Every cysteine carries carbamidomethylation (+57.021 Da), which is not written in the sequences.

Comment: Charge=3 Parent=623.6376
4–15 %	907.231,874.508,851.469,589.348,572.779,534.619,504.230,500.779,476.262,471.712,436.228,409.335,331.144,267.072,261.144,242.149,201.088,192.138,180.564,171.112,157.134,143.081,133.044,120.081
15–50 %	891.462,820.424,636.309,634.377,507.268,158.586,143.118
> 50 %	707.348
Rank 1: AVCMLSNTTAIAEAW[Trp->Kynurenin]AR
Match confidence: 85%
Alternative assignments: something else, 15%
Calculated monoisotopic mass: 1867.8921 Da | Explained intensity: 61% | Backbone bonds with an ion: 8 of 16 | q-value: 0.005 | Neutral mass: 1867.891 Da | Stretches of unproven order: A1-V2, M4-T9, W15-R17
Fragment annotation:
- y3, 436.228
- y4, 507.268
- y5, 636.309
- y6, 707.348
- y7, 820.424
- y8, 891.462
- b2, 171.112
- b3, 331.144
- a2, 143.118
- AE internal, 201.088
- VCML internal, 504.230
- immonium C(cam), 133.044

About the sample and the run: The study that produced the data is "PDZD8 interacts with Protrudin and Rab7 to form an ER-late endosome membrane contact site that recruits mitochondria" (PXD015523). The sample was obtained from Homo sapiens. Conditions of this sample: strain: HCT116; material: cells; treatment: DSP crosslinking; extract: immunoprecipitation, on-bead tryptic digest. Enzyme used for proteolysis: trypsin. Acquisition instrument: Q Exactive Plus. Where isotope peaks gave a fragment's charge, it was converted to its singly charged m/z.